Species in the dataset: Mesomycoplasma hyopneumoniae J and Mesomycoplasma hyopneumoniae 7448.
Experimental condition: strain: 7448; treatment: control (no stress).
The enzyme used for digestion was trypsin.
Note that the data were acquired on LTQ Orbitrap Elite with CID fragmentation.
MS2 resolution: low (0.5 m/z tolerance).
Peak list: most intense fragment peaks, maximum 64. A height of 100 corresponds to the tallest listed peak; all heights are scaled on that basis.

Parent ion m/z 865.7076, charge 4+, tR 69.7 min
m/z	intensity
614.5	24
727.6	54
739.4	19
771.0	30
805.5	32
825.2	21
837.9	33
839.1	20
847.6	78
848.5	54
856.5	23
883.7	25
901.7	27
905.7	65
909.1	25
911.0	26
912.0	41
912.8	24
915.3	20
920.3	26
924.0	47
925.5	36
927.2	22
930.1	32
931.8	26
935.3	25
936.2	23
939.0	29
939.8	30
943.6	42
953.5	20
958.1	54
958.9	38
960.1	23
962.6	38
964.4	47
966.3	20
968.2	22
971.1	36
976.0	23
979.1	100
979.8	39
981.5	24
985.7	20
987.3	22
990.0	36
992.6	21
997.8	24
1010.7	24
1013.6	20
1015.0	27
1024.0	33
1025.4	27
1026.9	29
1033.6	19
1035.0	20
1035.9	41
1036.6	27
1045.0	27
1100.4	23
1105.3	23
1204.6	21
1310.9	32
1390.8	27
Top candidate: LALAEAVADYDEEIFNNLLEEKEILPEQLK
Posterior probability: 0.90
Mods: none | Calculated monoisotopic mass: 3458.7708 Da | Bond coverage: 9 of 29 | Protein match: Elongation factor G (fusA, Q4AAQ6) | Location: 212-241 | Taxon: Mesomycoplasma hyopneumoniae | Neutral mass: 3458.801 Da
Fragment assignments:
mz,ion
979.1,y16^2
905.7,y15^2
727.6,y6
1035.9,y17^2
1310.9,b23^2
939.8,b17^2
1390.8,b13
614.5,y5
1100.4,y18^2
739.4,b8